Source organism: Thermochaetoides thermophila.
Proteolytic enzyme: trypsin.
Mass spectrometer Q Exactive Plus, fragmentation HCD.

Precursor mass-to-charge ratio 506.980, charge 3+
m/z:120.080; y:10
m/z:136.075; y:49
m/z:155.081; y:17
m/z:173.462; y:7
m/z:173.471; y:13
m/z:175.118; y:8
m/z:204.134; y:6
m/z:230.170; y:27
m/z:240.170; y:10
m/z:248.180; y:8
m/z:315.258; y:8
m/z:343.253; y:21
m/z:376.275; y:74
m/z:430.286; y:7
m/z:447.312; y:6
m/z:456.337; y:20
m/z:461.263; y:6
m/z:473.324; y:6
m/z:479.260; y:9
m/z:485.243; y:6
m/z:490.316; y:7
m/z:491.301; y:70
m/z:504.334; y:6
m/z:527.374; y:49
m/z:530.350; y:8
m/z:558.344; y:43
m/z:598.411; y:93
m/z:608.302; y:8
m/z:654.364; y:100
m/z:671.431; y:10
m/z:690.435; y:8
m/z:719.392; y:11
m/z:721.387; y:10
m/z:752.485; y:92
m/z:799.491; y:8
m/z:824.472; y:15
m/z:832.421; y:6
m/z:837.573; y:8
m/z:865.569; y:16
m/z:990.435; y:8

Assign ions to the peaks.
376.275: y1, 491.301: y2, 654.364: y3, 824.472: y5, 461.263: y6++, 343.253: b1, 456.337: b2, 527.374: b3, 598.411: b4, 752.485: b6, 865.569: b7, 315.258: a1, 837.573: a7, 155.081: int. PG, 136.075: immonium Y, 230.170: tag ion

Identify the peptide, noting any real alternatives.
1. (tmt)-IIAAPGIYDK(tmt) (0.99)

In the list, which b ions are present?
b1, b2, b3, b4, b6 and b7.

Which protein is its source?
aldehyde dehydrogenase (NAD(+)) (CTHT_0012800, G0S195, Chaetomium thermophilum), residues 363 to 372.

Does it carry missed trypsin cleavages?
No site was missed.